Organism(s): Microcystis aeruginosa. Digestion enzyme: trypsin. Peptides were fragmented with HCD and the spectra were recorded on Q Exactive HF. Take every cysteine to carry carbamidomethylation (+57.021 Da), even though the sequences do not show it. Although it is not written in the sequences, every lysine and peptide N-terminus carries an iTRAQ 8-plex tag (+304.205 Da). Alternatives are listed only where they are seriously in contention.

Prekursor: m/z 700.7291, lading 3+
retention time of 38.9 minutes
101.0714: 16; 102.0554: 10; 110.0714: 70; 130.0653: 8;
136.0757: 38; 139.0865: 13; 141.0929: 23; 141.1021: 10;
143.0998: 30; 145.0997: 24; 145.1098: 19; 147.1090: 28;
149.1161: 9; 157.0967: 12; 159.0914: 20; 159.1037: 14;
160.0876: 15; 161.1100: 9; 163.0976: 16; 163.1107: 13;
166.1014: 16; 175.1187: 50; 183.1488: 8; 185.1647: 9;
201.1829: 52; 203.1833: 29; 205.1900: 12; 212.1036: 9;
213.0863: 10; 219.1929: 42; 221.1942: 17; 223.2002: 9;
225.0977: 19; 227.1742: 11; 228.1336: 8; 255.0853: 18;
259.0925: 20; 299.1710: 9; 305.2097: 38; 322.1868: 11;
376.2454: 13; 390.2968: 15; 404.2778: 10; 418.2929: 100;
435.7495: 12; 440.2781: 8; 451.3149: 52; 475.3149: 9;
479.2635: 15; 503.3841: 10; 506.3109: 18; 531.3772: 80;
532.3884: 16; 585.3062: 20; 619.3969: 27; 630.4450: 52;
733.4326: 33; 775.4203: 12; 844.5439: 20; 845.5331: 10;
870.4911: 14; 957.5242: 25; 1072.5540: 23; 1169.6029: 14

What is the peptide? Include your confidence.
1) LLVVDSPN(+0.98)SHNLAIFR | almost certain

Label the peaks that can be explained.
110.0714 -> imm. H; 175.1187 -> y1+; 213.0863 -> int. PN(+0.98); 225.0977 -> int. SH; 228.1336 -> int. NL; 299.1710 -> int. NLA; 305.2097 -> cleaved tag; 322.1868 -> y2+; 390.2968 -> a1+; 418.2929 -> b1+; 435.7495 -> y7++; 479.2635 -> y8++; 503.3841 -> a2+; 506.3109 -> y4+; 531.3772 -> b2+; 585.3062 -> y10++; 619.3969 -> y5+; 630.4450 -> b3+; 733.4326 -> y6+; 844.5439 -> b5+; 870.4911 -> y7+; 957.5242 -> y8+; 1072.5540 -> y9+; 1169.6029 -> y10+

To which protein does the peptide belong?
S-adenosylmethionine:tRNA ribosyltransferase-isomerase (queA, B0JJ10), residues 36 to 51.